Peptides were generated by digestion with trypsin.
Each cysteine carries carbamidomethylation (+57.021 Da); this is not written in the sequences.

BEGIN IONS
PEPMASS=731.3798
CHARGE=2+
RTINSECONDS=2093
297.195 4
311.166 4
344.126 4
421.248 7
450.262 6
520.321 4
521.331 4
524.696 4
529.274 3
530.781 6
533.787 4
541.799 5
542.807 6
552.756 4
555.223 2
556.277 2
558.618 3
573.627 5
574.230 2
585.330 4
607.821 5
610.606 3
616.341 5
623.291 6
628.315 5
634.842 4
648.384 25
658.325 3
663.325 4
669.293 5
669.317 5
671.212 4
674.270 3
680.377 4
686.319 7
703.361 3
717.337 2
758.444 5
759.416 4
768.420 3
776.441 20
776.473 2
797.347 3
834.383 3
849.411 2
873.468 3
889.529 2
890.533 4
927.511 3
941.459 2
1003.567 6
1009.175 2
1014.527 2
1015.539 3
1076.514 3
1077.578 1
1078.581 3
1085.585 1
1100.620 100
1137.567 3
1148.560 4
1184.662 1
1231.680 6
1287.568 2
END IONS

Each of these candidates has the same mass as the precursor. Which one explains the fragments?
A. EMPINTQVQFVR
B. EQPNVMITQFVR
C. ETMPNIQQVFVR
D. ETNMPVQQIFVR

Select C (ETMPNIQQVFVR). Matched b and y ion counts: 4 for A, 1 for B, 10 for C and 4 for D.

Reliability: firm, 99%
Fragment assignments: 421.248 y3+, 520.321 y4+, 648.384 y5+, 776.441 y6+, 889.529 y7+, 1003.567 y8+, 1100.620 y9+, 1231.680 y10+, 616.341 y10++, 686.319 b6+, 759.416 y6-NH3+, 607.821 y10-NH3++, 344.126 b3-H2O+, 555.223 b5-H2O+, 669.293 b6-NH3+, 797.347 b7-NH3+, 658.325 a6+, 680.377 int PNIQQV